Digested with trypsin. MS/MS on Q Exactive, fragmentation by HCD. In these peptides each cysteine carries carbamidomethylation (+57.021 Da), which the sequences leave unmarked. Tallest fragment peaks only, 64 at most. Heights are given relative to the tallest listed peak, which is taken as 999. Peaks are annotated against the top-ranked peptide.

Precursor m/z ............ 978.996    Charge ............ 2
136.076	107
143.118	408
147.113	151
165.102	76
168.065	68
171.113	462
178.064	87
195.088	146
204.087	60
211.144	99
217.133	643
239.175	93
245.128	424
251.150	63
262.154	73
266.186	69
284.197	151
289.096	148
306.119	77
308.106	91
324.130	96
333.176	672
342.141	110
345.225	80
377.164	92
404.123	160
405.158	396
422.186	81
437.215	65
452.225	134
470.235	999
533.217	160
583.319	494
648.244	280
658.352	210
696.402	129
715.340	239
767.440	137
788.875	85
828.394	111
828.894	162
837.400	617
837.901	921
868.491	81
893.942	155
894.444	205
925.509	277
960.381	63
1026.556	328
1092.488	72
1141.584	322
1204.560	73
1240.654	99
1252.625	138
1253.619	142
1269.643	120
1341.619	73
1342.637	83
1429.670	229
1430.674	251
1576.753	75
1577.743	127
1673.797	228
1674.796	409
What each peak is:
143.118  a2
147.113  y1
171.113  b2
195.088  internal-HG
211.144  internal-LP
217.133  internal-PF-CO
245.128  internal-PF
251.150  internal-IH
266.186  b3-H2O
284.197  b3
289.096  internal-CQ
306.119  internal-HGE-H2O
308.106  internal-FC
324.130  internal-HGE
333.176  y3
404.123  internal-CQD
405.158  internal-PFC
437.215  internal-IHGE
452.225  y4-H2O
470.235  y4
533.217  internal-PFCQ
583.319  y5
648.244  internal-PFCQD
696.402  y6
715.340  y13 2+
767.440  y7
788.875  y14 2+
828.394  y15-H2O 2+
828.894  y15-NH3 2+
837.400  y15 2+
837.901  y15 2+ M+1
868.491  y8
893.942  y16 2+
894.444  y16 2+ M+1
925.509  y9
1026.556  y10
1141.584  y11
1252.625  y12-NH3
1253.619  y12-NH3 M+1
1269.643  y12
1429.670  y13
1430.674  y13 M+1
1576.753  y14
1673.797  y15
1674.796  y15 M+1
First choice: GILPFCQDTGTAIIHGEK
Match probability: 99%
Also possible: n/a
Mods: only the fixed ones
Chemical formula: C86H137N23O27S
Explained intensity: 87%
Bonds covered: 15 of 17
Order not fixed by the main ion series: G1-I2, G16-E17